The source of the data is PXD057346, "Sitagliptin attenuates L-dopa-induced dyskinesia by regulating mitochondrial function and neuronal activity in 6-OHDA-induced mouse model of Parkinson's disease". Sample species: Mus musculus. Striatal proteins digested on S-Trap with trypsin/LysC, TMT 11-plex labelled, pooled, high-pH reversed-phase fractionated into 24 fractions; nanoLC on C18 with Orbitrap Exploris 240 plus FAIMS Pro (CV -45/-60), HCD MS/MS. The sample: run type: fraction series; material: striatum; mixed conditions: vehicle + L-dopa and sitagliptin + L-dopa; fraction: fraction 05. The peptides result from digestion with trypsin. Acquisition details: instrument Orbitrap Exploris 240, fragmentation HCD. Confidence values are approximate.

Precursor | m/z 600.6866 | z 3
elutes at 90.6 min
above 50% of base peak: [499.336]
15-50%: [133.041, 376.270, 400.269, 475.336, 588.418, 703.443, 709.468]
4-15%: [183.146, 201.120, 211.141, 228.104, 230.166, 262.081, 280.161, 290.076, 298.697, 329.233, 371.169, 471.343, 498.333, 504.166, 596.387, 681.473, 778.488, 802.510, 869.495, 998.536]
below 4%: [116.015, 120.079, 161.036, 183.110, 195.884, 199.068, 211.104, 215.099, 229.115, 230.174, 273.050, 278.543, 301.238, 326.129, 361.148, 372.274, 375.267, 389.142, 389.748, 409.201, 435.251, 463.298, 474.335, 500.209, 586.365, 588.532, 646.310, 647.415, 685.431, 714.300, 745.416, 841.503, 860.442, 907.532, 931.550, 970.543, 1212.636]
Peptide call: (+229.16)-VAVPLC(+57.02)EVDLVK(+229.16) - high, 99%
Modifications: a TMT 6/10/11-plex tag on the N-terminus, carbamidomethylation on C6 and a TMT 6/10/11-plex tag on K12; Mass error: -14.0 ppm; Cleavages seen: 11 of 11; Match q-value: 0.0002; Protein's organism: Mus musculus; Measured neutral mass: 1799.038 Da; Stretches of unproven order: none
Marked peaks:
499.336  b3
376.270  y1
709.468  b5
475.336  y2
703.443  y4
400.269  b2
133.041  imm. C(cam)
588.418  y3
230.166  whole tag
290.076  int(C(+57.02)E)
998.536  b7
802.510  y5
471.343  a3
681.473  a5
329.233  b1
869.495  b6
596.387  b4
371.169  int(PLC(+57.02))
201.120  int(EV-CO)
183.146  int(PL-CO)
211.141  int(PL)
262.081  int(C(+57.02)E-CO)
504.166  int(C(+57.02)EVD)
714.300  int(PLC(+57.02)EVD)
500.209  int(PLC(+57.02)E)
931.550  y6
301.238  a1
685.431  y4-H2O
841.503  a6
372.274  a2
211.104  int(EV-H2O)
389.142  int(C(+57.02)EV)
229.115  int(EV)
1212.636  b9
970.543  a7
215.099  int(VD)